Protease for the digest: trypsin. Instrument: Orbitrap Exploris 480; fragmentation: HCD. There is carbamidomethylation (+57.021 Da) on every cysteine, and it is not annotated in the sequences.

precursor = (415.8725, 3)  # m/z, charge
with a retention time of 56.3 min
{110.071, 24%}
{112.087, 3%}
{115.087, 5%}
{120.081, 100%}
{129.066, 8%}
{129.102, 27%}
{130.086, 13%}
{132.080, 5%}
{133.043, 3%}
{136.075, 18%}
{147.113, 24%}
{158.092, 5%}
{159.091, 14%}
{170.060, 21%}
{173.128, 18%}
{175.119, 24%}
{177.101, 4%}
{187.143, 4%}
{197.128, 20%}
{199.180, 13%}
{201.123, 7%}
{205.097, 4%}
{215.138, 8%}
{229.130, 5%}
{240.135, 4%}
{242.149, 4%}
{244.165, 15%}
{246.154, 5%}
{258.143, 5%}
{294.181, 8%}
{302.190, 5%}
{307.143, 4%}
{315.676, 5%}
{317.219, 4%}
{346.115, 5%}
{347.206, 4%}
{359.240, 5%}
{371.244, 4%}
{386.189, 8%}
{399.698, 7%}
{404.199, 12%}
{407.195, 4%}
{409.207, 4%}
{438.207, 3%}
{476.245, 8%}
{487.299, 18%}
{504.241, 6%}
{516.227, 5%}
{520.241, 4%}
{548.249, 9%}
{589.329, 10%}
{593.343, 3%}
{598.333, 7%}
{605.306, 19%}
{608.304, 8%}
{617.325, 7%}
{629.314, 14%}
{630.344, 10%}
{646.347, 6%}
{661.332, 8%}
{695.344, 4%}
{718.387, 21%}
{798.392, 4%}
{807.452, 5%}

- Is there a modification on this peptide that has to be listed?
  No modification to report.

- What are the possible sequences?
  FGATAHLGSPCK
P(correct): 99%

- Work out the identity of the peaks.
  y1 at 147.11, y2 at 307.14, y3 at 404.20, y5 at 548.25, y6 at 661.33, y7 at 798.39, y7^2 at 399.70, b2 at 205.10, y1-H2O at 129.10, y1-NH3 at 130.09, a2 at 177.10, int. LGS-H2O at 240.14, int. LGS at 258.14, imm. H at 110.07, imm. F at 120.08, imm. C(cam) at 133.04